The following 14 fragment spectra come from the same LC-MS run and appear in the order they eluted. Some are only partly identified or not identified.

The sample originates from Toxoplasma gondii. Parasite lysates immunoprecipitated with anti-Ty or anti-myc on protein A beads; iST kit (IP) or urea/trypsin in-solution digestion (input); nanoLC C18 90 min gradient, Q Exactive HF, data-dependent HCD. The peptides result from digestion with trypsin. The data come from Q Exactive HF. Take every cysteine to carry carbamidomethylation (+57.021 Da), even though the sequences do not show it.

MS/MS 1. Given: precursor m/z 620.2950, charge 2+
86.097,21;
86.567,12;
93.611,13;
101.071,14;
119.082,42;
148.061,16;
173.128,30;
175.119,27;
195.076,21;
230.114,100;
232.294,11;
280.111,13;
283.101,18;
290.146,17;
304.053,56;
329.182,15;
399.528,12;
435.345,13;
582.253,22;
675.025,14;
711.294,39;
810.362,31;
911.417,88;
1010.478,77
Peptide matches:
  TQVTVEYEDR: very high, 99%
Peak assignments:
  175.119 y1
  290.146 y2
  582.253 y4
  711.294 y5
  810.362 y6
  911.417 y7
  1010.478 y8
  230.114 b2
  329.182 b3
  101.071 imm. Q

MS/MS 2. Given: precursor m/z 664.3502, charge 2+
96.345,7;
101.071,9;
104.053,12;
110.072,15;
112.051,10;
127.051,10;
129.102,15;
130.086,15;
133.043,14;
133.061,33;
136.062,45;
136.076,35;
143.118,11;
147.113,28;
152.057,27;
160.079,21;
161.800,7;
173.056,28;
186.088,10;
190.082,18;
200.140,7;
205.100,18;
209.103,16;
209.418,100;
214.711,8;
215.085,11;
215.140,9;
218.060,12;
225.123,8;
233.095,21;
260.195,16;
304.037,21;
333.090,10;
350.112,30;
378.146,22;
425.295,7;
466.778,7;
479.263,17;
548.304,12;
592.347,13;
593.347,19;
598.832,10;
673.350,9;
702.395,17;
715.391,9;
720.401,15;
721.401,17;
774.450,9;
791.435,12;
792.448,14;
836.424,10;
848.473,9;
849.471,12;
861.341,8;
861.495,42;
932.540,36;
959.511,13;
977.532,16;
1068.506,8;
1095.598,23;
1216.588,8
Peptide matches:
  MTYASSKDALLK: very high, 99%
Peak assignments:
  147.113 y1
  260.195 y2
  861.495 y8
  932.540 y9
  466.778 y9++
  1095.598 y10
  548.304 y10++
  598.832 y11++
  233.095 b2
  1068.506 b10
  129.102 y1-H2O
  130.086 y1-NH3
  215.085 b2-H2O
  378.146 b3-H2O
  205.100 a2
  104.053 imm. M
  136.076 imm. Y

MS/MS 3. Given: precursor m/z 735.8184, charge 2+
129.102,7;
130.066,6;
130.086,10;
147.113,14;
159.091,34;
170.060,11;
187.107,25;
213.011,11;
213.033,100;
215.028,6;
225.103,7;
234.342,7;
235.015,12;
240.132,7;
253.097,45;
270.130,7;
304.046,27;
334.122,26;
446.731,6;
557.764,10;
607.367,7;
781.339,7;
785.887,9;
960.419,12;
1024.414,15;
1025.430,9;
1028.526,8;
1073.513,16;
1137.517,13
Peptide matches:
  WM[+15.9949]LNEDAM[+15.9949]ATEK: high, 90%
Peak assignments:
  147.113 y1
  781.339 y7
  1137.517 y10
  334.122 b2
  129.102 y1-H2O
  130.086 y1-NH3
  960.419 y9-CH4SO
  1073.513 y10-CH4SO
  159.091 imm. W

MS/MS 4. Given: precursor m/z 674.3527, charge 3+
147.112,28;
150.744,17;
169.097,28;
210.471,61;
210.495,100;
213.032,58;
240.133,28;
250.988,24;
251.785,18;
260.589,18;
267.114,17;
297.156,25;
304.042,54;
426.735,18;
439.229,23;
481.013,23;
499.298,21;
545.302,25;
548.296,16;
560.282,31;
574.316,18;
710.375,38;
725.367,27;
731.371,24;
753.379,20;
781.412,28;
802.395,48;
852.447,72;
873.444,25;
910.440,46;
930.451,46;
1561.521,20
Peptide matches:
  VPSGGVAAAAAPAAGAADAGAGAAAK: high, 90%
Peak assignments:
  147.112 y1
  545.302 y7
  731.371 y9
  802.395 y10
  873.444 y11
  930.451 y12
  710.375 b9
  781.412 b10
  852.447 b11
  240.133 internal-AAP
  439.229 internal-PAAGAA

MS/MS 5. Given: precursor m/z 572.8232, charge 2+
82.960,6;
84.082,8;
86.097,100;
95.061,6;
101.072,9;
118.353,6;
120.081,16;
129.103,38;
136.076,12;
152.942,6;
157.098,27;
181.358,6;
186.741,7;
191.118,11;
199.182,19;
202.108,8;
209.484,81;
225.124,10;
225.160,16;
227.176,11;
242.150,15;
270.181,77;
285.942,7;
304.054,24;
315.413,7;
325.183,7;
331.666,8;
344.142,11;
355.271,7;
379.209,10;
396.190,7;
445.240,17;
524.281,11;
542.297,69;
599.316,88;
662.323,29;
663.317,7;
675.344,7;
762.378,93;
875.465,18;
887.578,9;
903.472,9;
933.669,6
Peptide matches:
  GVLLYGPPGSGK: very high, 99%
Peak assignments:
  445.240 y5
  542.297 y6
  599.316 y7
  762.378 y8
  875.465 y9
  157.098 b2
  270.181 b3
  524.281 y6-H2O
  129.103 a2
  199.182 internal-LL-CO
  227.176 internal-LL
  396.190 internal-PPGSG
  84.082 imm. K-NH3
  86.097 imm. L/I
  136.076 imm. Y

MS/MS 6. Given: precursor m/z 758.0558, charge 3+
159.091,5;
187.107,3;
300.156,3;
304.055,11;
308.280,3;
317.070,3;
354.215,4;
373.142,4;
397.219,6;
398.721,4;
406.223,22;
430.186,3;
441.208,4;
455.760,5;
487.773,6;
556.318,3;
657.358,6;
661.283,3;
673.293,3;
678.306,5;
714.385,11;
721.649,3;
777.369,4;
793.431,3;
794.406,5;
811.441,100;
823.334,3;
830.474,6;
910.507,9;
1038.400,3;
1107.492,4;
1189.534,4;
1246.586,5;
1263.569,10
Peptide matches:
  EYSGLQVQSDVGVVPGTNAPVR: high, 90%
Peak assignments:
  556.318 y5
  657.358 y6
  714.385 y7
  811.441 y8
  406.223 y8++
  910.507 y9
  455.760 y9++
  678.306 b6
  777.369 b7
  1107.492 b10
  1263.569 b12
  354.215 y3-NH3
  793.431 y8-H2O
  794.406 y8-NH3
  397.219 y8-H2O++
  661.283 b6-NH3
  1189.534 b11-NH3
  441.208 internal-PGTNA

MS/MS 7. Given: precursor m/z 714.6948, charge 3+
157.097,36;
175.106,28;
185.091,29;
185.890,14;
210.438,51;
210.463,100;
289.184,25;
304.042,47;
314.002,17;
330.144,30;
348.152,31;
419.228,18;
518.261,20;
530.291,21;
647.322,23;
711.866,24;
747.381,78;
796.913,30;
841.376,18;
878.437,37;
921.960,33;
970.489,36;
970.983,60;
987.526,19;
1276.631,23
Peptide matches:
  TTPSYVAFTDTERLVGDAAK: high, 90%
Peak assignments:
  289.184 y3
  530.291 y10++
  711.866 y13++
  747.381 y14++
  796.913 y15++
  878.437 y16++
  921.960 y17++
  970.489 y18++
  647.322 y18+++
  185.091 b2-H2O
  175.106 a2
  157.097 internal-VG
  330.144 internal-PSY-H2O
  348.152 internal-PSY
  419.228 internal-VAFT
  518.261 internal-PSYVA
  970.983 y18++ 13C

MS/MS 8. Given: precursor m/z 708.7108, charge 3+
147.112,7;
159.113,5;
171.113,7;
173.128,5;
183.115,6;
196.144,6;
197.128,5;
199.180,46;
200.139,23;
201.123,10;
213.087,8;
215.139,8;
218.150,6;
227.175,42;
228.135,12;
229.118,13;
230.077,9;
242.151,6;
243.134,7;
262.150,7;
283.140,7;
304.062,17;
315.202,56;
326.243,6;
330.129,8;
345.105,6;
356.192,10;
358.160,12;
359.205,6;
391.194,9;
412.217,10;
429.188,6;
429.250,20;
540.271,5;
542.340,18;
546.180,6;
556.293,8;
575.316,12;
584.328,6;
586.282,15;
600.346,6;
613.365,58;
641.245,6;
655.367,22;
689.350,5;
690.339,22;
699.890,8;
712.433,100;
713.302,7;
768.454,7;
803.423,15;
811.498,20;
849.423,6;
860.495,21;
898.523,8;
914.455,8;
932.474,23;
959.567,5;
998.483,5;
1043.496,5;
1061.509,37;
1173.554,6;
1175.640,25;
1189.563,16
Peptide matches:
  LIVEEAINDDNSVVALNPAK: very high, 99%
Peak assignments:
  147.112 y1
  218.150 y2
  315.202 y3
  429.250 y4
  613.365 y6
  712.433 y7
  811.498 y8
  227.175 b2
  326.243 b3
  584.328 b5
  655.367 b6
  768.454 b7
  200.139 y2-H2O
  201.123 y2-NH3
  412.217 y4-NH3
  199.180 a2
  171.113 internal-VA
  229.118 internal-VE
  230.077 internal-ND
  283.140 internal-NPA
  330.129 internal-EEA
  345.105 internal-NDD
  358.160 internal-VEE
Likely interfering peptide: NLQEEIDALESR [z=2] - b2 228.135, y2 262.150, b3 356.192, y3 391.194, y5 575.316, y6 690.339, y7 803.423, y9 1061.509, y10 1189.563

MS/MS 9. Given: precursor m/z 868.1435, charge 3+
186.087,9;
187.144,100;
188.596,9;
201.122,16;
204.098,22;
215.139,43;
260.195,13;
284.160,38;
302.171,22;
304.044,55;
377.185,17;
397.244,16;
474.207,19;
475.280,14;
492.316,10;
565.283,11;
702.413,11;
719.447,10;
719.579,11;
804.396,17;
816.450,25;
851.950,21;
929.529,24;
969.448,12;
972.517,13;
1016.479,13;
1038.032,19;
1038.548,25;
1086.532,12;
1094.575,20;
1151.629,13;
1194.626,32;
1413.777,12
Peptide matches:
  TLSIIDSGIGMTKQDLINNLGTVAK: high, 90%
Peak assignments:
  475.280 y5
  702.413 y7
  816.450 y8
  929.529 y9
  1413.777 y13
  851.950 y16++
  1038.032 y20++
  1094.575 y21++
  1194.626 y23++
  215.139 b2
  302.171 b3
  201.122 y2-NH3
  284.160 b3-H2O
  397.244 b4-H2O
  187.144 a2

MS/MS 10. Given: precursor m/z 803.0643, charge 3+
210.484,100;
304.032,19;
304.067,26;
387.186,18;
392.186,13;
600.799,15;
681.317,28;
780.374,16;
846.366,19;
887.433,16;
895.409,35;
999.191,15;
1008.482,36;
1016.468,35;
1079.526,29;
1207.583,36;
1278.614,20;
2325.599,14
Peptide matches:
  AVAEALM[+15.9949]ANELAGAALDVFEEEK: high, 90%
Peak assignments:
  681.317 y5
  780.374 y6
  895.409 y7
  1008.482 y8
  1079.526 y9
  1207.583 y11
  1278.614 y12
  887.433 b9
  1016.468 b10
  387.186 y3-H2O

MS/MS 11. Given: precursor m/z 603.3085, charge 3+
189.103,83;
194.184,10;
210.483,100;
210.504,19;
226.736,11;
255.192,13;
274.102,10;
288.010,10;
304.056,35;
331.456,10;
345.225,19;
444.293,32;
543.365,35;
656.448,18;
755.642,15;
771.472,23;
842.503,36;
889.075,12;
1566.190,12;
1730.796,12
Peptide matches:
  SGETEDSFIADLVVGLR: high, 90%
Peak assignments:
  345.225 y3
  444.293 y4
  543.365 y5
  656.448 y6
  771.472 y7
  842.503 y8
  274.102 b3

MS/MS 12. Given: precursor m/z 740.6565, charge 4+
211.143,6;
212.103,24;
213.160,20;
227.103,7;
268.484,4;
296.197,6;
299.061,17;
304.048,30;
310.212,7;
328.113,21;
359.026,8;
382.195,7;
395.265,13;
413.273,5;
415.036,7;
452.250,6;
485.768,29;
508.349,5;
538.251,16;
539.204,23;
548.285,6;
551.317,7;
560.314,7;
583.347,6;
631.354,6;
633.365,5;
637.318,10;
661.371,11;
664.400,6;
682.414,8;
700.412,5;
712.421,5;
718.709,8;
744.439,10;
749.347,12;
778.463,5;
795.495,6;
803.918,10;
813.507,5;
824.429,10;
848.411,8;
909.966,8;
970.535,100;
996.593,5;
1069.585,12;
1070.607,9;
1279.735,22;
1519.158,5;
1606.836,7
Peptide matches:
  VLLSISSLLTDPNPDDPLVPEIAHLYK: high, 90%
Peak assignments:
  560.314 y4
  631.354 y5
  744.439 y6
  970.535 y8
  485.768 y8++
  1069.585 y9
  1279.735 y11
  1606.836 y14
  803.918 y14++
  213.160 b2
  413.273 b4
  700.412 b7
  813.507 b8
  395.265 b4-H2O
  508.349 b5-H2O
  682.414 b7-H2O
  795.495 b8-H2O
  211.143 internal-PL
  212.103 internal-PN
  227.103 internal-PE
  310.212 internal-PLV
  328.113 internal-PDD
  538.251 internal-PDDPL
  539.204 internal-PNPDD
  637.318 internal-PDDPLV

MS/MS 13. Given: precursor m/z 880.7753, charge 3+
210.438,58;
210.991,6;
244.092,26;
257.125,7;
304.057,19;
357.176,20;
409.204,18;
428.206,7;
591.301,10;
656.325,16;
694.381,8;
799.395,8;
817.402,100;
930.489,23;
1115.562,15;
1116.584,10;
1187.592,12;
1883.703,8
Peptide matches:
  DQLLDAIENIEAEAGQLPEDTVTR: high, 90%
Peak assignments:
  591.301 y5
  817.402 y7
  409.204 y7++
  930.489 y8
  1115.562 y10
  244.092 b2
  357.176 b3
  656.325 b6
  799.395 y7-H2O
  257.125 internal-AGQ

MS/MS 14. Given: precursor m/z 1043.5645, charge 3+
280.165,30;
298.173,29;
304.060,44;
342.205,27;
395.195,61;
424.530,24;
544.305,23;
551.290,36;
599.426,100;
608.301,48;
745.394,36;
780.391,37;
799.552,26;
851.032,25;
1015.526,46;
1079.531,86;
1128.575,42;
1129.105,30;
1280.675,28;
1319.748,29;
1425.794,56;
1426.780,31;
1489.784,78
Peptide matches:
  GVTSSQVQDLLLLDVAPLSLGLETAGGVM[+15.9949]TK: low, 60%
Peak assignments:
  395.195 y3
  551.290 y5
  608.301 y6
  780.391 y8
  1079.531 y11
  1489.784 y15
  745.394 y15++
  1128.575 b11
  544.305 y6-CH4SO
  280.165 internal-PLS-H2O
  298.173 internal-PLS